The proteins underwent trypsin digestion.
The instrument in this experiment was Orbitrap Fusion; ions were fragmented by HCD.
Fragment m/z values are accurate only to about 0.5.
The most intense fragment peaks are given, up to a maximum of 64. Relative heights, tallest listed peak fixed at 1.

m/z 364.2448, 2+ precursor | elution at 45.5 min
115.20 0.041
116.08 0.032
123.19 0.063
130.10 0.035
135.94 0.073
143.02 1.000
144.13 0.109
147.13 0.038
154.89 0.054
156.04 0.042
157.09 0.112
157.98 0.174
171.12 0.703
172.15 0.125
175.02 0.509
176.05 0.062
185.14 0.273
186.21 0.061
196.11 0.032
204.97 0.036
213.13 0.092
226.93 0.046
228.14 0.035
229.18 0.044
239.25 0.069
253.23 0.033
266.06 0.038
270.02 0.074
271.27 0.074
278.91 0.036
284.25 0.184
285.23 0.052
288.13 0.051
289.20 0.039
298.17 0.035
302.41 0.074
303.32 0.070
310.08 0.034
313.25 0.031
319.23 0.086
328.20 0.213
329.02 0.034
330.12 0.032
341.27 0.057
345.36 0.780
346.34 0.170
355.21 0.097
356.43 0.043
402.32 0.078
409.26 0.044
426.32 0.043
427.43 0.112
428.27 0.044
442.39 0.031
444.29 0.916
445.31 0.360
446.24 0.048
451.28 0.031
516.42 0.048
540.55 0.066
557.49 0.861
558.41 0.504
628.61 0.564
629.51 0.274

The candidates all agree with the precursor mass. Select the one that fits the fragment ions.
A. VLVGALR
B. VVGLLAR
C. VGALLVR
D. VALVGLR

D. Matched fragment ions of the b and y series: 4 for A, 2 for B, 5 for C and 9 for D.

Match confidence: confident
Marked peaks:
mz,ion
143.02,a2
157.09,y1-H2O
171.12,b2
175.02,y1
284.25,b3
288.13,y2
328.20,y3-NH3
345.36,y3
355.21,precursor-H2O^2
427.43,y4-NH3
428.27,y4-NH3 isotope
444.29,y4
445.31,y4 isotope
557.49,y5
628.61,y6
629.51,y6 isotope